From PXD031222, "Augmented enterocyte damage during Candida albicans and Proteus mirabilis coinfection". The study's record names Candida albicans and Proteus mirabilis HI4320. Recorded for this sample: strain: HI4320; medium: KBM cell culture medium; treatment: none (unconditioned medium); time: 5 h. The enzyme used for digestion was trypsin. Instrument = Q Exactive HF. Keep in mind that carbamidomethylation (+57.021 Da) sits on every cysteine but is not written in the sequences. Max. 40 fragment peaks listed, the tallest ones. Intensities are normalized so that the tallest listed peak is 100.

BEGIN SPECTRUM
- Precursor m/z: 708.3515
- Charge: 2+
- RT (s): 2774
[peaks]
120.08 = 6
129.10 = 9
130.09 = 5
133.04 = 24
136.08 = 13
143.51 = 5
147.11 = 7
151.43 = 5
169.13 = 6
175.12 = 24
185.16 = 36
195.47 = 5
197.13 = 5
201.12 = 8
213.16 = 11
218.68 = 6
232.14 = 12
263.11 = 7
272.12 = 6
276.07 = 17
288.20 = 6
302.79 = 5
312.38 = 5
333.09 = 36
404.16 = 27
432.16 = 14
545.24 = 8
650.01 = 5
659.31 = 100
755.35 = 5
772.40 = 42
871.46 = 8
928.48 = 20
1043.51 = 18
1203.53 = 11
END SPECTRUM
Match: LVCDGVIPSNEGR [confident]
Mods: only the fixed ones
Elemental formula: C58H98N18O21S
Theoretical neutral mass: 1414.6875 Da
Precursor error: +0.7 ppm
Share of listed intensity explained: 74%
Cleavages seen: 8 of 12
Protein: Alanine--tRNA ligase (alaS, B4EUV7)
Species: Proteus mirabilis
Neutral mass: 1414.688 Da
Specificity: one end was not made by the enzyme
Residues whose order the peaks leave open: L1-V2, P8-E11
Labelled peaks: 175.12 (y1); 232.14 (y2); 659.31 (y6); 772.40 (y7); 871.46 (y8); 928.48 (y9); 1043.51 (y10); 1203.53 (y11); 213.16 (b2); 545.24 (b5); 185.16 (a2); 272.12 (internal DGV); 276.07 (internal CD); 333.09 (internal CDG); 432.16 (internal VCDG); 133.04 (imm C(cam))